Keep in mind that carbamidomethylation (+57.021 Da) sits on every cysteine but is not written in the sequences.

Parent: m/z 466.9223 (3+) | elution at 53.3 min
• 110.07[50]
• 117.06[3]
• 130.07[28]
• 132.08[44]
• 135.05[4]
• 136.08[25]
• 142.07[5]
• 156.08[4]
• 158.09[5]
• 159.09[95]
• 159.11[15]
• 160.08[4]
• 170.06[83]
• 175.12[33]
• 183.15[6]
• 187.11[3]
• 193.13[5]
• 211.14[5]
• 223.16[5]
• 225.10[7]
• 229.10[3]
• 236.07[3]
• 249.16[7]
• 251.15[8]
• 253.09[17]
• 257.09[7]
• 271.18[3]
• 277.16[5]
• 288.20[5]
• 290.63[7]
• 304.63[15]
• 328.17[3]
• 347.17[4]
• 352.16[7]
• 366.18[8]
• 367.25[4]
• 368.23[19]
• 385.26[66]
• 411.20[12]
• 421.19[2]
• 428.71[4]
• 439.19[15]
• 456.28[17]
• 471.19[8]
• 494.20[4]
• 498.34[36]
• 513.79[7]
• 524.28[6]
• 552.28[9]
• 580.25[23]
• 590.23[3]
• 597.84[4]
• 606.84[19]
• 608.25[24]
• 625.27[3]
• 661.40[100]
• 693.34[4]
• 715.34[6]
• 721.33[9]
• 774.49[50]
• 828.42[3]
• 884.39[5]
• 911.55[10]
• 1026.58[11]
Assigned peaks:
110.07	imm(H)
136.08	imm(Y)
158.09	y1-NH3
159.09	imm(W)
159.11	int(SV-CO)
175.12	y1
183.15	int(LP-CO)
187.11	int(SV)
193.13	y3²⁺
211.14	int(LP)
223.16	int(HL-CO)
225.10	int(DH-CO)
249.16	int(LY-CO)
251.15	int(HL)
253.09	int(DH)
271.18	y2-NH3
277.16	int(LY)
288.20	y2
352.16	int(VDH)
366.18	int(DHL)
367.25	y3-H2O
368.23	y3-NH3
385.26	y3
439.19	int(SVDH)
456.28	y7²⁺
498.34	y4
513.79	y8²⁺
597.84	y10-H2O²⁺
606.84	y10²⁺
625.27	b5
661.40	y5
774.49	y6
911.55	y7
1026.58	y8
Match: WSVDHLYLPLR
Probability: 99%
Intensity explained: 67%; Bonds covered: 9 of 10; Organism: Gibberella zeae; Observed mass: 1397.745 Da

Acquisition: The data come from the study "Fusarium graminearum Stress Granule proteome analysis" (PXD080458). The sample was prepared from Fusarium graminearum. Protease used: trypsin. The peptides were measured on Q Exactive.